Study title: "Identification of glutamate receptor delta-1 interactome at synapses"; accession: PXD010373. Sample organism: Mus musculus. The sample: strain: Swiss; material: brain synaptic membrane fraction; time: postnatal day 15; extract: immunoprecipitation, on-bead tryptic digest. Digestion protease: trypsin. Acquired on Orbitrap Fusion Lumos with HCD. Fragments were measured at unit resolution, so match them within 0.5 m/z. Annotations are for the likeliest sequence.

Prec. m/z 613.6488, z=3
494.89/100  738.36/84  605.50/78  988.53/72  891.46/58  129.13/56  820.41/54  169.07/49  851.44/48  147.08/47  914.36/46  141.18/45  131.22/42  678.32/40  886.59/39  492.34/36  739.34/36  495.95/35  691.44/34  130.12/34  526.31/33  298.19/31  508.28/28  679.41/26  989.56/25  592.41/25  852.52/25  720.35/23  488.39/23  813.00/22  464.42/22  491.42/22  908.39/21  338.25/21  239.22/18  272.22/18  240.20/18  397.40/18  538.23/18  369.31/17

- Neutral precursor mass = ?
  The m/z less the proton mass (1.00728), all multiplied by 3, is 1837.925 Da.

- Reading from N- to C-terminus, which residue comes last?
  Lysine, written K.

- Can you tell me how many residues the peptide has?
  17 residues in total.

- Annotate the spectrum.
  y1 +K 147.08, y4 +MSV 464.42, y5 +Q 592.41, y6 +V 691.44, y7 +E 820.41, y8 +A 891.46, y9 +P 988.53, y9++ 494.89, b3 +ISH 338.25, b5 +TS 526.31, b7 +PD 738.36, b8 +I 851.44, y1-H2O 129.13, b5-H2O 508.28, b7-H2O 720.35, b7 13C 739.34, b8 13C 852.52, y9 13C 989.56

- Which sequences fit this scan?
  ISHTSPDIPAEVQMSVK - firm

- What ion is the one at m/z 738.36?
  The peak at m/z 738.36 comes from b7, that is, the first 7 residues (ISHTSPD), charge 1+.